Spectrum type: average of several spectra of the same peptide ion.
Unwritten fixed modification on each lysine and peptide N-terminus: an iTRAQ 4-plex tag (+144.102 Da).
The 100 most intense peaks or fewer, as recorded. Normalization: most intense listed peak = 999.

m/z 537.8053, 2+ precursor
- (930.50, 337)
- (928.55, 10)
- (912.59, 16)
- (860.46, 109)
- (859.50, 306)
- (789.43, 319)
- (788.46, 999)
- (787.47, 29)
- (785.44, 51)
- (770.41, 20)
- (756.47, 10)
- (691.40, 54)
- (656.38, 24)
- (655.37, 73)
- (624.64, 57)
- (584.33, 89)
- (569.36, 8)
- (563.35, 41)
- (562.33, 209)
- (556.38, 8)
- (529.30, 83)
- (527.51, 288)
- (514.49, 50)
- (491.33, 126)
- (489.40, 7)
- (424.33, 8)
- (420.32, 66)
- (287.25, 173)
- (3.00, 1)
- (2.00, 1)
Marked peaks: 420.32 y2 +EK, 491.33 y3 +A, 562.33 y4 +A, 691.40 y5 +E, 788.46 y6 +P, 859.50 y7 +A, 287.25 b2 +AA, 584.33 b5 +PEA, 655.37 b6 +A, 770.41 y6-18, 563.35 y4 13C, 656.38 b6 13C, 789.43 y6 13C, 860.46 y7 13C
ID: AAPEAAEK (confidence 0.99)
Molecular formula: C41[13C]6H79N11[15N]2O15 | Order not fixed by the main ion series: E7-K8

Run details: This sample is of Arabidopsis thaliana origin. Frag. method: CID. Fragment tolerance: 0.5 m/z.